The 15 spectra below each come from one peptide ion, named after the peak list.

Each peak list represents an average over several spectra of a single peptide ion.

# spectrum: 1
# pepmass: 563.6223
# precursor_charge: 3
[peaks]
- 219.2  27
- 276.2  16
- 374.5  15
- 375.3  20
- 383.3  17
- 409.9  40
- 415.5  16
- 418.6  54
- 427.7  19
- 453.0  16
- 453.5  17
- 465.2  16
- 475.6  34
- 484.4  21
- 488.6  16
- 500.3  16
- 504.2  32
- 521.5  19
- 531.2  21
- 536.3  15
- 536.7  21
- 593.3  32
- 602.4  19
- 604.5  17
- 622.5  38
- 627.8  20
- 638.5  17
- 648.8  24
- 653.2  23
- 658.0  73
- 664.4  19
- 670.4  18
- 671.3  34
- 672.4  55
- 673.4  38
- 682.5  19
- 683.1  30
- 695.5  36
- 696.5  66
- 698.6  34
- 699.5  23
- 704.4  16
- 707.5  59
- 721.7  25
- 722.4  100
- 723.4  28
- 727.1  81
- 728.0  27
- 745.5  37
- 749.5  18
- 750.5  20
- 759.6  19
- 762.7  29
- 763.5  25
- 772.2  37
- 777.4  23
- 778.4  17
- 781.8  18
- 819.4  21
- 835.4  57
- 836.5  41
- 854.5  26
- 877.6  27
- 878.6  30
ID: QPANATVTAIEM[Oxidation]AVEK [0.99]
Molecular formula: C71H121N19O26S
Intensity explained: 35%
Organism: Escherichia coli
Order not shown by the fragments: Q1-A5, T6-V7, T8-A9
Matched peaks:
y2: 276.2
y3: 375.3
b9++: 427.7
b5-NH3: 465.2
b10++: 484.4
y9++: 504.2
y5: 593.3
y11++: 604.5
b12++: 622.5
b13++: 658.0
b7-H2O: 664.4
b7: 682.5
b14-H2O++: 698.6
b14++: 707.5
y6: 722.4
y6 isotope: 723.4
b15++: 772.2
y7: 835.4
b9: 854.5

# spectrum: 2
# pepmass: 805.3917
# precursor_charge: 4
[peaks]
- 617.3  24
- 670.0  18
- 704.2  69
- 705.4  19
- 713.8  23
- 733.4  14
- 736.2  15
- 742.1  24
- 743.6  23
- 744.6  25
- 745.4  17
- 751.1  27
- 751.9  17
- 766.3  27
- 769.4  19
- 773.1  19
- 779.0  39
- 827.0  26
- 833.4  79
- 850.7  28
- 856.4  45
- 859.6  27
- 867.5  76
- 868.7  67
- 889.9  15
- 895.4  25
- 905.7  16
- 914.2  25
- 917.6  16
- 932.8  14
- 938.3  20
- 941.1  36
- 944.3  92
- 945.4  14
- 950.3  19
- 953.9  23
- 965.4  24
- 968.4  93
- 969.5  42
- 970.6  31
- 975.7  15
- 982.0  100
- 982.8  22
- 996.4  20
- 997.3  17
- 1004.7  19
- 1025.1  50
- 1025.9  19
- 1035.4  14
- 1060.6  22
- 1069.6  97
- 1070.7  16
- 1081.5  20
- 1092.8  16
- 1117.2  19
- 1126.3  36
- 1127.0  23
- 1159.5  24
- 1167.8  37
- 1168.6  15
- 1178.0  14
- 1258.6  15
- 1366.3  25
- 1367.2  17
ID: VDGVFTADPAKDPTATMYEQLTYSEVLEK [0.90]
Molecular formula: C143H220N32O50S
Intensity explained: 32%
Organism: Escherichia coli
Order not shown by the fragments: V1-M17, E19-Q20, T22-Y23, V26-K29
Matched peaks:
y5: 617.3
y11++: 670.0
y6: 704.2
b15++ or y19-H2O+++: 743.6
b17++: 859.6
y7 or y14++: 867.5
b18++: 941.1
y25+++ or y8-H2O: 950.3
y8: 968.4
y8 isotope: 969.5
b20-H2O++: 1060.6
b20++: 1069.6
y9: 1081.5
b21++: 1126.3
b25++: 1366.3

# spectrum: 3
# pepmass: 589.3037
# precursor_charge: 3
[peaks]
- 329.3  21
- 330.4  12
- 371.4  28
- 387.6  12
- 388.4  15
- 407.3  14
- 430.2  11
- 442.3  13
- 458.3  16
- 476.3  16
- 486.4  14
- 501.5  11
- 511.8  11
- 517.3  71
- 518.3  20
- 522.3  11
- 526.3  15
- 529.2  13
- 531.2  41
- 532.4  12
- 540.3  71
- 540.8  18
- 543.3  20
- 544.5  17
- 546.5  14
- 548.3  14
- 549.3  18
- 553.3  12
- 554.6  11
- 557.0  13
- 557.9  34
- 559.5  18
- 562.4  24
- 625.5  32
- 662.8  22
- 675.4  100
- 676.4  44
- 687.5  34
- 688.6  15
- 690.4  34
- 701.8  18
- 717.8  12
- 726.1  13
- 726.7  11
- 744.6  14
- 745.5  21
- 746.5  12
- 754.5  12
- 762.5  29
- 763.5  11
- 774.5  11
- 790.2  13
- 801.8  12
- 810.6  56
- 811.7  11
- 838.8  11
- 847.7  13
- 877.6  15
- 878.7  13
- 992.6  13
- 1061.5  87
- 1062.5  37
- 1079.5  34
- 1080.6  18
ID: Q[Gln->pyro-Glu]LTHVLSDDSVAEQLK [0.99]
Molecular formula: C76H124N20O28
Intensity explained: 50%
Organism: Escherichia coli
Order not shown by the fragments: Q1-V5, V11-A12, E13-L15
Matched peaks:
y4: 517.3
y4 isotope: 518.3
b10++: 540.3
y10++: 546.5
b5: 562.4
b12++: 625.5
b6: 675.4
b6 isotope: 676.4
y6: 687.5
y6 isotope: 688.6
b7: 762.5
b7 isotope: 763.5
y7: 774.5
b15++: 810.6
b9: 992.6
b10-H2O: 1061.5
b10-H2O isotope: 1062.5
b10: 1079.5
b10 isotope: 1080.6

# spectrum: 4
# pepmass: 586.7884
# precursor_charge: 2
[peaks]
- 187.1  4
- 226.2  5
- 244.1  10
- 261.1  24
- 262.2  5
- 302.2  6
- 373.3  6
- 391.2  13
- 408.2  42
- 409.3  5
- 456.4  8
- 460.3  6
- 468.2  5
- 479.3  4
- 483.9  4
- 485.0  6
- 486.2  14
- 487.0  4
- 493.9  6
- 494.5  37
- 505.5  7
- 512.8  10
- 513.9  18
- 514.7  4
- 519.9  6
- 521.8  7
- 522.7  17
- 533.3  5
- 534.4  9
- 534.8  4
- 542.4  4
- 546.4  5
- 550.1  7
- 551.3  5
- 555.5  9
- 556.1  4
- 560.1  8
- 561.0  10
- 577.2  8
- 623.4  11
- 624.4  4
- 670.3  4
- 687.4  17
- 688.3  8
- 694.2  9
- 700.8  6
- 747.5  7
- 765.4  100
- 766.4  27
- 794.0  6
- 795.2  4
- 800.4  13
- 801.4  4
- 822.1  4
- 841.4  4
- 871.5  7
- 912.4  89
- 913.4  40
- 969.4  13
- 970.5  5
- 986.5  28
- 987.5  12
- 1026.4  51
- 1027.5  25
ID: SVDALHAAFNQ [0.99]
Molecular formula: C51H77N15O17
Intensity explained: 75%
Organism: Escherichia coli
Order not shown by the fragments: S1-V2
Matched peaks:
b2: 187.1
y2-NH3: 244.1
y2: 261.1
b3: 302.2
b4: 373.3
y3-NH3: 391.2
y3: 408.2
y3 isotope: 409.3
b5-H2O: 468.2
y4: 479.3
b5: 486.2
y9++: 493.9
b10++: 513.9
y5-NH3: 533.3
y10-H2O++: 534.4
b6: 623.4
b6 isotope: 624.4
y6-NH3: 670.3
y6: 687.4
y6 isotope: 688.3
b7: 694.2
b8-H2O: 747.5
b8: 765.4
b8 isotope: 766.4
y7: 800.4
y7 isotope: 801.4
y8: 871.5
b9: 912.4
b9 isotope: 913.4
y9-NH3: 969.4
y9-NH3 isotope: 970.5
y9: 986.5
y9 isotope: 987.5
b10: 1026.4
b10 isotope: 1027.5

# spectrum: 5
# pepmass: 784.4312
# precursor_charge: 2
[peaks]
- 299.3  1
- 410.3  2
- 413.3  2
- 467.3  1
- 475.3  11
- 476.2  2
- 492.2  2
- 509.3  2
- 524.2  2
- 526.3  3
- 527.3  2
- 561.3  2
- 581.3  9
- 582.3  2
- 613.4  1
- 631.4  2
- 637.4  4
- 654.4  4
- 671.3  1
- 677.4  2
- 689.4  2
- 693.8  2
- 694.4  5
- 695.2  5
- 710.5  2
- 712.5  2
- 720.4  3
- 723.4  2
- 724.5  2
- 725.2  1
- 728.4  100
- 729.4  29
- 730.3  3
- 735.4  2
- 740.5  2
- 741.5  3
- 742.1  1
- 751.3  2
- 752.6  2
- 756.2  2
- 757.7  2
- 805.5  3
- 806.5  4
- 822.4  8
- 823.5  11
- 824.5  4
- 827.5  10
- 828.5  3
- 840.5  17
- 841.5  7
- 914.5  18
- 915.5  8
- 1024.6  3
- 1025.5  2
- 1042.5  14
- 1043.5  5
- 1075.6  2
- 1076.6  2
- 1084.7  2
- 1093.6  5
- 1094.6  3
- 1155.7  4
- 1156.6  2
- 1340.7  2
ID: VQNALQSVPGVTQAR [0.99]
Molecular formula: C66H114N22O22
Intensity explained: 78%
Organism: Escherichia coli
Order not shown by the fragments: V1-A4, G10-V11, T12-R15
Matched peaks:
y4: 475.3
y4 isotope: 476.2
b5-NH3: 509.3
b5: 526.3
y6: 631.4
b6-NH3: 637.4
b6: 654.4
b7-H2O: 723.4
b7-NH3: 724.5
y7: 728.4
y7 isotope: 729.4
b7: 741.5
b8-H2O: 822.4
b8-NH3: 823.5
b8-NH3 isotope: 824.5
y8: 827.5
y8 isotope: 828.5
b8: 840.5
b8 isotope: 841.5
y9: 914.5
y9 isotope: 915.5
y10-H2O: 1024.6
y10: 1042.5
y10 isotope: 1043.5
b11-H2O: 1075.6
b11: 1093.6
b11 isotope: 1094.6
y11: 1155.7
y11 isotope: 1156.6

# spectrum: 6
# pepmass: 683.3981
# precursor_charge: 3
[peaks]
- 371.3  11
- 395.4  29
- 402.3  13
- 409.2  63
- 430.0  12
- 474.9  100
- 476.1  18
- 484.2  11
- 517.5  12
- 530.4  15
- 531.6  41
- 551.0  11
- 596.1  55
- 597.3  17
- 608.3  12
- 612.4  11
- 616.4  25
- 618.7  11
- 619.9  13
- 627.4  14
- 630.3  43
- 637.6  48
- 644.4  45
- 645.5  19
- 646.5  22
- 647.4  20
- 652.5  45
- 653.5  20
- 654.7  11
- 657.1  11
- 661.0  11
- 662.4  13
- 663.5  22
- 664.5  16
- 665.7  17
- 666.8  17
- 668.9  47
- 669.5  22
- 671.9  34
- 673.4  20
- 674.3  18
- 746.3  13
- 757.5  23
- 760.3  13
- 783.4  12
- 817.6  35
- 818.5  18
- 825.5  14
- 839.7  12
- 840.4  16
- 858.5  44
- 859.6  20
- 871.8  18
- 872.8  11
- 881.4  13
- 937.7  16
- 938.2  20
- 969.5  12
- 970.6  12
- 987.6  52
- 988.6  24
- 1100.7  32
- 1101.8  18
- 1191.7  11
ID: TIRIPVHMIETINKLNR [0.99]
Molecular formula: C90H158N28O24S
Intensity explained: 60%
Organism: Escherichia coli
Order not shown by the fragments: T1-R3, I4-H7, L15-N16
Matched peaks:
b3: 371.3
y3: 402.3
b7++: 409.2
y7++: 430.0
b8++: 474.9
y4: 530.4
b9++: 531.6
y9++: 551.0
b10++: 596.1
y10++: 616.4
y5-NH3: 627.4
b11-H2O++: 637.6
y5: 644.4
y5 isotope: 645.5
b11++: 646.5
a6: 652.5
b6-NH3: 663.5
y6: 757.5
b13++: 760.3
b7: 817.6
b7 isotope: 818.5
y14++: 839.7
y7: 858.5
y7 isotope: 859.6
b16++: 937.7
y8-NH3: 970.6
y8: 987.6
y8 isotope: 988.6
y9: 1100.7
y9 isotope: 1101.8

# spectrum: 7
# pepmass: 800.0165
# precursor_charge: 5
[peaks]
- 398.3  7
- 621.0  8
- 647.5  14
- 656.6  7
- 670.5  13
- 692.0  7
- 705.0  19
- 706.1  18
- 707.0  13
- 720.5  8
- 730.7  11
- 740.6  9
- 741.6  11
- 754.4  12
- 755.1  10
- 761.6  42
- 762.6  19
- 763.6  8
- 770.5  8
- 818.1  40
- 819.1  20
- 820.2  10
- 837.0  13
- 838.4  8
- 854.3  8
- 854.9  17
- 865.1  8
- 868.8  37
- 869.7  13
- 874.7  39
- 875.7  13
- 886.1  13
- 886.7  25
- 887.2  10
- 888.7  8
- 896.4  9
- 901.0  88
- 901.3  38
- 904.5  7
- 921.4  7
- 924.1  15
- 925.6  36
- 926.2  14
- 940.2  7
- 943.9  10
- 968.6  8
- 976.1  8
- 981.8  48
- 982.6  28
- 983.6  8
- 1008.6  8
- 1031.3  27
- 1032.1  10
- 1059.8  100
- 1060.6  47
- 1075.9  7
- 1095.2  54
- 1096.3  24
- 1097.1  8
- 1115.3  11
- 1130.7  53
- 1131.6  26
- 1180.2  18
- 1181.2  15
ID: VGAAVGAGAGNEERVDALVAAGVDVLLIDSSHGHSEGVLQR [0.90]
Molecular formula: C169H279N53O59
Intensity explained: 47%
Organism: Escherichia coli
Order not shown by the fragments: V1-L18, S30-G33, H34-R41
Matched peaks:
y12++: 647.5
y13++: 705.0
y21+++: 730.7
y14++: 761.6
y7-H2O: 770.5
y15++: 818.1
b19++: 868.8
y16++: 874.7
b20++: 904.5
y17++: 924.1
y8: 925.6
b21++: 940.2
b22++: 968.6
y18++: 981.8
y19++: 1031.3
y20++: 1059.8
b24++: 1075.9
y21++: 1095.2
y22++: 1130.7
y23++: 1180.2

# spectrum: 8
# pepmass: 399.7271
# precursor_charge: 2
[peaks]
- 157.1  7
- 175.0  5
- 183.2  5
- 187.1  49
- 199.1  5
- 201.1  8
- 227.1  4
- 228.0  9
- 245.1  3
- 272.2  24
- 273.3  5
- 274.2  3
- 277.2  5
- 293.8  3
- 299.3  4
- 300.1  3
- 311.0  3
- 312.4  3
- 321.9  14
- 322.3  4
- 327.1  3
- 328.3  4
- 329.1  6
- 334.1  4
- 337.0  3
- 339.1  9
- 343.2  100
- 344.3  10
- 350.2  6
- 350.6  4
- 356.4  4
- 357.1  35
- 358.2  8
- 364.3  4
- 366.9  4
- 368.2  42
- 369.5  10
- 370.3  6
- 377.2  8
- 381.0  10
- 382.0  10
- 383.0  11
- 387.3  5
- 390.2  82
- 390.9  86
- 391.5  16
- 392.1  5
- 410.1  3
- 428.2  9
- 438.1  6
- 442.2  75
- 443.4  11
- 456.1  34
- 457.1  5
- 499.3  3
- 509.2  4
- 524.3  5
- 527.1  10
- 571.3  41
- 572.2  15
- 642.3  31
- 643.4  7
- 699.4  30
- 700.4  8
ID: VGAEVAPR [0.99]
Molecular formula: C34H59N11O11
Intensity explained: 62%
Organism: Escherichia coli
Order not shown by the fragments: none
Matched peaks:
y1: 175.0
b3: 228.0
y2: 272.2
y6++: 321.9
b4-H2O: 339.1
y3: 343.2
b4: 357.1
b4 isotope: 358.2
precursor-H2O++: 390.9
precursor-NH3++: 391.5
a5: 428.2
b5-H2O: 438.1
y4: 442.2
y4 isotope: 443.4
b5: 456.1
b5 isotope: 457.1
b6-H2O: 509.2
b6: 527.1
y5: 571.3
y5 isotope: 572.2
y6: 642.3
y6 isotope: 643.4
y7: 699.4
y7 isotope: 700.4

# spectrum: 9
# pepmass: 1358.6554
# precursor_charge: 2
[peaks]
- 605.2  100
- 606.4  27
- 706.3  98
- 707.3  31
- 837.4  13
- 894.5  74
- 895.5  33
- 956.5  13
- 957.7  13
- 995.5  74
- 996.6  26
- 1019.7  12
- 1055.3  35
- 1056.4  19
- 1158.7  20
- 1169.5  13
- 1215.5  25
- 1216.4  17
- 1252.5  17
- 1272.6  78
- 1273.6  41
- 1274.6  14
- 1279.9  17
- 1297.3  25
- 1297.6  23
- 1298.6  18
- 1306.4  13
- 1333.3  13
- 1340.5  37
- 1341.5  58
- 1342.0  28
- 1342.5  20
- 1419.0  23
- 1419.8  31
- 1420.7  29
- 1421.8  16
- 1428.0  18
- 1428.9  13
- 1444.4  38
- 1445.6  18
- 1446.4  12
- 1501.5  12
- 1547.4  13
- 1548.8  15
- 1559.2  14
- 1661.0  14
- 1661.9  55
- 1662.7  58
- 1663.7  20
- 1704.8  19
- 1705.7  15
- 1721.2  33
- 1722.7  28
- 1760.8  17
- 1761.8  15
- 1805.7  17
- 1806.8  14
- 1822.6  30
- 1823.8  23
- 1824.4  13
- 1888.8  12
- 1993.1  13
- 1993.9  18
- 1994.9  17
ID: VLIEATSNQVNQFGGYTGMTPADFR [0.99]
Molecular formula: C119H182N32O39S
Intensity explained: 60%
Organism: Escherichia coli
Order not shown by the fragments: V1-L2, I3-N8, P21-R25
Matched peaks:
y5: 605.2
y6: 706.3
y6 isotope: 707.3
y7: 837.4
y8: 894.5
y8 isotope: 895.5
b9: 956.5
y9: 995.5
y9 isotope: 996.6
b10: 1055.3
b10 isotope: 1056.4
y10: 1158.7
b11: 1169.5
y11: 1215.5
y11 isotope: 1216.4
y23++: 1252.5
y12: 1272.6
y12 isotope: 1273.6
b12: 1297.6
b12 isotope: 1298.6
y13: 1419.8
y13 isotope: 1420.7
y14: 1547.4
y15: 1661.9
b16-NH3: 1704.8
b16-NH3 isotope: 1705.7
y16: 1760.8
y16 isotope: 1761.8
b17-NH3: 1805.7
b17-NH3 isotope: 1806.8
y17: 1888.8
b19-NH3: 1993.9
b19-NH3 isotope: 1994.9

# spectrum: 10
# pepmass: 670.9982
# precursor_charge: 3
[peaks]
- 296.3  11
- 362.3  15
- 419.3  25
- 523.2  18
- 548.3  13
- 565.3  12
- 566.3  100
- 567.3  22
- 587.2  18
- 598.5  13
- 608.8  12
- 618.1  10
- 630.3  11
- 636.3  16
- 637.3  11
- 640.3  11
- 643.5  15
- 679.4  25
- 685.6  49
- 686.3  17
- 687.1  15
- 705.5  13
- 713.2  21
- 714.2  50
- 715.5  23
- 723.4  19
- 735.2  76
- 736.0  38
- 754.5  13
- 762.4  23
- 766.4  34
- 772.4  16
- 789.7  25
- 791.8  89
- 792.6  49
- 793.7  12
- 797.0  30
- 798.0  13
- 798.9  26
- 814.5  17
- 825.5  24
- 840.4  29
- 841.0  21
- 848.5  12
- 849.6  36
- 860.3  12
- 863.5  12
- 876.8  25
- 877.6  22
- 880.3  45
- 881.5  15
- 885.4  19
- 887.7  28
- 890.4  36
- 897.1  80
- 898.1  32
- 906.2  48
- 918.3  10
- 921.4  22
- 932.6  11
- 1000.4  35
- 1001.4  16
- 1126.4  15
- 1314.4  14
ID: VTLTGDANLDMNSLFGSQK [0.99]
Molecular formula: C85H139N23O31S
Intensity explained: 39%
Organism: Escherichia coli
Order not shown by the fragments: V1-T2, G5-D6, A7-N8, S17-K19
Matched peaks:
y3: 362.3
y4: 419.3
y5-H2O: 548.3
y5: 566.3
y5 isotope: 567.3
b6: 587.2
a7: 630.3
b7-H2O: 640.3
y6: 679.4
y13++: 713.2
b14++: 723.4
y7: 766.4
b8: 772.4
b15++: 797.0
y15++: 798.9
b16++: 825.5
y16++: 849.6
y8-NH3: 863.5
y8: 880.3
b9: 885.4
y17++: 906.2
b10: 1000.4
b10 isotope: 1001.4
y10: 1126.4

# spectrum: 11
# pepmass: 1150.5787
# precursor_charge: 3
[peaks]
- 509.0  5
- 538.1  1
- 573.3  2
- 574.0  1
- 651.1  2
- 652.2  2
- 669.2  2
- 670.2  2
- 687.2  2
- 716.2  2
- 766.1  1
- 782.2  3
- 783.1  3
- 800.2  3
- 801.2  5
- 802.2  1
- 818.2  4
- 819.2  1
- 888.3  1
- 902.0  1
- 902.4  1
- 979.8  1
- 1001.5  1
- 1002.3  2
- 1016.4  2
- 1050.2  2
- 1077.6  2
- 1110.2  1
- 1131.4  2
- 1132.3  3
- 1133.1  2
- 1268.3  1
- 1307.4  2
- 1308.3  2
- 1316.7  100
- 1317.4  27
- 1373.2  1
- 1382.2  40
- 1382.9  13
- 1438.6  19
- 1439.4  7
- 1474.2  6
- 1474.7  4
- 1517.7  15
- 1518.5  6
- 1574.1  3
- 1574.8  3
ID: NSTLSALMPSETSSQISNATNGIEPPRGYVSIK [0.90]
Molecular formula: C146H241N41O53S
Intensity explained: 61%
Organism: Escherichia coli
Order not shown by the fragments: N1-T3, L4-S5, P9-E11, T12-E24, P25-K33
Matched peaks:
y9++: 509.0
b7-NH3: 670.2
b11: 1131.4
y25++: 1316.7
y26++: 1382.2
y27++: 1438.6
y28++: 1474.2
y29++ or b15-NH3: 1517.7
y30++: 1574.8

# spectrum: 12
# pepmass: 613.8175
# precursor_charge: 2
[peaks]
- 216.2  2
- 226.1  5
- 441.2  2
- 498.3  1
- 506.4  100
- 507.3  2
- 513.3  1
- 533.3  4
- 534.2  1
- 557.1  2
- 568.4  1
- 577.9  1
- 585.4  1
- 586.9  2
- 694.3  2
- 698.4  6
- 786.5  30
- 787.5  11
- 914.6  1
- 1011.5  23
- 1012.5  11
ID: SQPQPGVTAWR [0.90]
Molecular formula: C54H83N17O16
Intensity explained: 89%
Organism: Escherichia coli
Order not shown by the fragments: S1-Q2, P3-Q4, P5-V7, T8-R11
Matched peaks:
b2: 216.2
b4: 441.2
y9++: 506.4
y4: 533.3
y4 isotope: 534.2
b7: 694.3
y7: 786.5
y7 isotope: 787.5
y9: 1011.5
y9 isotope: 1012.5

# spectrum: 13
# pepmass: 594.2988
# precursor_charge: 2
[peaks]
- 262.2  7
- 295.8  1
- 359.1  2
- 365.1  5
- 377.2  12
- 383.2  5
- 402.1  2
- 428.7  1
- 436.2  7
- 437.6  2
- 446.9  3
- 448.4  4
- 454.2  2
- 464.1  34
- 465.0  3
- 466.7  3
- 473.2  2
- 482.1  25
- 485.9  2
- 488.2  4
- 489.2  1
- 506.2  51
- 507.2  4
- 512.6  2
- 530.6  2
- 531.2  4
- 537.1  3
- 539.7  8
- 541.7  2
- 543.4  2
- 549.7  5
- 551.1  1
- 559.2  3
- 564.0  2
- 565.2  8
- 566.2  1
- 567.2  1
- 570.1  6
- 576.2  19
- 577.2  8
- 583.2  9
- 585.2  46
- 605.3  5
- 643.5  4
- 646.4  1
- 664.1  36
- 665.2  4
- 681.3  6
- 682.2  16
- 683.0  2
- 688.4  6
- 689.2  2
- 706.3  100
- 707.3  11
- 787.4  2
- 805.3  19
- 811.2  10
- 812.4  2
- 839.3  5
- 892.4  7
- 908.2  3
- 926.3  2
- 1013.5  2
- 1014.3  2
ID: Q[Gln->pyro-Glu]LASVTVEDSR [0.99]
Molecular formula: C49H82N14O20
Intensity explained: 70%
Organism: Escherichia coli
Order not shown by the fragments: Q1-A3
Matched peaks:
y2: 262.2
y3-H2O: 359.1
b4-H2O: 365.1
y3: 377.2
b4: 383.2
a5: 454.2
b5-H2O: 464.1
b5-H2O isotope: 465.0
b5: 482.1
y4-H2O: 488.2
y4: 506.2
y4 isotope: 507.2
b6-H2O: 565.2
b6: 583.2
precursor-H2O++: 585.2
y5: 605.3
b7: 682.2
y6-H2O: 688.4
y6: 706.3
y6 isotope: 707.3
y7: 805.3
b8: 811.2
y8: 892.4
b9: 926.3
b10: 1013.5

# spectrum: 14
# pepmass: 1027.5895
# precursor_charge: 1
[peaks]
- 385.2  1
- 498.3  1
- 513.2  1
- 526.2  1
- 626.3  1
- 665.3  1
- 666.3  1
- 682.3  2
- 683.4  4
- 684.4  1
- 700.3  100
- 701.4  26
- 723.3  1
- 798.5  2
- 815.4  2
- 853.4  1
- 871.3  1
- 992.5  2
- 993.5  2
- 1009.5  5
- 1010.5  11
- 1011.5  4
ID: VIDGQINLR [0.99]
Molecular formula: C44H78N14O14
Intensity explained: 83%
Organism: Escherichia coli
Order not shown by the fragments: V1-D3, G4-R9
Matched peaks:
y6: 700.3
y6 isotope: 701.4
precursor-H2O: 1009.5
precursor-NH3: 1010.5

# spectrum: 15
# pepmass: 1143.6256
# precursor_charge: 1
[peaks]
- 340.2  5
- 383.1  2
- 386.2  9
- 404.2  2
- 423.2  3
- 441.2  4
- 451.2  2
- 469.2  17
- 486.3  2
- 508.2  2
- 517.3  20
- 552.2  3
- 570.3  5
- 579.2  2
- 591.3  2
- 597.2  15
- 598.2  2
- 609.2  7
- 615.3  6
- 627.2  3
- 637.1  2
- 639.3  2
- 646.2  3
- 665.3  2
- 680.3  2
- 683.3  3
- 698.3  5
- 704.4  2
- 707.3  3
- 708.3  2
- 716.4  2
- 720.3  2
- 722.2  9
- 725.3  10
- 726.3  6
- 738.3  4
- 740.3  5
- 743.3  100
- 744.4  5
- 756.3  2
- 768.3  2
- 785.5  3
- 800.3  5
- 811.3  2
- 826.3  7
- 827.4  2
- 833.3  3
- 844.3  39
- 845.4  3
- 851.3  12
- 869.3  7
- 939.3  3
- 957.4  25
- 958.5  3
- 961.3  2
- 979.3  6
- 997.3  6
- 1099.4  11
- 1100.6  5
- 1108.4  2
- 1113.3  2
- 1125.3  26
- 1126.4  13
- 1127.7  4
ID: SVITPEIEQK [0.99]
Molecular formula: C50H86N12O18
Intensity explained: 50%
Organism: Escherichia coli
Order not shown by the fragments: S1-V2, P5-E6, I7-K10
Matched peaks:
y4: 517.3
b6-H2O: 609.2
b7-H2O: 722.2
y6-H2O: 725.3
y6-H2O isotope: 726.3
y6: 743.3
y6 isotope: 744.4
y7: 844.3
y7 isotope: 845.4
b8-H2O: 851.3
y8: 957.4
y8 isotope: 958.5

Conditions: Sample source (organism): Escherichia coli. Spectra were acquired by CID fragmentation. Fragment tolerance: 0.5 m/z.